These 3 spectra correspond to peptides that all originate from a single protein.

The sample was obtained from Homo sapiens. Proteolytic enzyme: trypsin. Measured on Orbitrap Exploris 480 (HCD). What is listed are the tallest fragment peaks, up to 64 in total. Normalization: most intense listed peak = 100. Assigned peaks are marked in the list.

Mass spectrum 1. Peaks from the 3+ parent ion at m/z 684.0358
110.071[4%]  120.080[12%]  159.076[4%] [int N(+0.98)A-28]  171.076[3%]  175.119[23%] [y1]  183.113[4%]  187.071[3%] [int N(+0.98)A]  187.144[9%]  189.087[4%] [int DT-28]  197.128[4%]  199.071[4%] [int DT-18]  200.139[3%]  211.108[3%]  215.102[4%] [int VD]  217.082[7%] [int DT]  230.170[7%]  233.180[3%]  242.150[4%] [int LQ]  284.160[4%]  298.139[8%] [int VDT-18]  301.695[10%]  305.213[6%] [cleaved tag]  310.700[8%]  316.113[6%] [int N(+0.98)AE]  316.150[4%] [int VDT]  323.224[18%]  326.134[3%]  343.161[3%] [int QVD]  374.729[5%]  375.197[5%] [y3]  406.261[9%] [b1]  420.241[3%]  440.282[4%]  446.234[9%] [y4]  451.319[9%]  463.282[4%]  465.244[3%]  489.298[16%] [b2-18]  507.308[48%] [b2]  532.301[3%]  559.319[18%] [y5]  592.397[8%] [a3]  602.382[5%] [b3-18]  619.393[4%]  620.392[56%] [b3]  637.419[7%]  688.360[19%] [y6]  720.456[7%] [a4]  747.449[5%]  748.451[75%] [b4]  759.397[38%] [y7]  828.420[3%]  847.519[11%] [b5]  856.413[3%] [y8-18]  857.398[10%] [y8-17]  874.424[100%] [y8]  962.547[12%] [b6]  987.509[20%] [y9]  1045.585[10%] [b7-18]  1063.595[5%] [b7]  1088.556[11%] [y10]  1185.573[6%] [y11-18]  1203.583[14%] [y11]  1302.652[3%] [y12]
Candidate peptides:
#1 (+304.21)-TTLQVDTLN(+0.98)AELAAER, very high, 99%

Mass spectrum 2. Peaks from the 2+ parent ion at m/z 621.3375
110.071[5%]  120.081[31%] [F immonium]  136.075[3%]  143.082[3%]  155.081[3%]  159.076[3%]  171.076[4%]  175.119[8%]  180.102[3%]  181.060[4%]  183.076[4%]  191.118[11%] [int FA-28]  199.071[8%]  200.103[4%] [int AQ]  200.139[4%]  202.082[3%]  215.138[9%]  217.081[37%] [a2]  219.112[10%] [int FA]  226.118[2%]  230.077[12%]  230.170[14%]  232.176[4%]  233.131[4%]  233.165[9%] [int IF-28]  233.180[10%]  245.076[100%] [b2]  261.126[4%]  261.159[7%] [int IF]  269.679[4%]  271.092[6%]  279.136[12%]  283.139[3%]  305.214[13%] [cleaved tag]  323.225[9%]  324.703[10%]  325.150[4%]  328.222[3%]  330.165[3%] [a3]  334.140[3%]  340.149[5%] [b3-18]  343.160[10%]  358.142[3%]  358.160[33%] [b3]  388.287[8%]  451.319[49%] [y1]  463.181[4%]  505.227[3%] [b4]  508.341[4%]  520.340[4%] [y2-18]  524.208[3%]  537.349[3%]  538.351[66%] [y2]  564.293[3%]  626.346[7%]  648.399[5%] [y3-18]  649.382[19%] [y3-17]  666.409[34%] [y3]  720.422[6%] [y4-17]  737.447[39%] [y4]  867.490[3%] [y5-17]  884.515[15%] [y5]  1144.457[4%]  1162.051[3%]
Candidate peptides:
#1 DEIFAQSK(+304.21), very high, 99%

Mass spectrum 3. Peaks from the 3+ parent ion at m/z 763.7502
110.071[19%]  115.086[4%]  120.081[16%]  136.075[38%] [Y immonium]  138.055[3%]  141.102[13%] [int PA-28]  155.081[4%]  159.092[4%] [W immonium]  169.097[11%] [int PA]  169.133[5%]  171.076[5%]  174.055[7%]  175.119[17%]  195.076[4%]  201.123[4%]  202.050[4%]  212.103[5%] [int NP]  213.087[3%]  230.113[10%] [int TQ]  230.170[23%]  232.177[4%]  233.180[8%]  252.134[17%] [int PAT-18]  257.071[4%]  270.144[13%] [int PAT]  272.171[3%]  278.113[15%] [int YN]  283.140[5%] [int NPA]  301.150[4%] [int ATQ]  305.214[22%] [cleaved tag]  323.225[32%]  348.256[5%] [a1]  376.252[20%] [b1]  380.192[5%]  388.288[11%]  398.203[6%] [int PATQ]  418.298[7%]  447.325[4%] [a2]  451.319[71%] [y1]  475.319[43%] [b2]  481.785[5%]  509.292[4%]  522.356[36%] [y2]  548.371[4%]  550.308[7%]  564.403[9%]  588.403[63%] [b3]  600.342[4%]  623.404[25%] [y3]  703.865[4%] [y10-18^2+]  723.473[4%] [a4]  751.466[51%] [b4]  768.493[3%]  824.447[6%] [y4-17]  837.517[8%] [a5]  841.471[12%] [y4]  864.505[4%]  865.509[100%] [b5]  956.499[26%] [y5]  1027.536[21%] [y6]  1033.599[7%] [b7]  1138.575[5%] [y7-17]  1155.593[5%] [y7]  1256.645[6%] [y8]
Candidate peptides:
#1 (+304.21)-AVIYNPATQADW(+31.99)TAK(+304.21), high, 90%

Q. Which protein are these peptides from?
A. Myosin-10 (MYH10, P35580).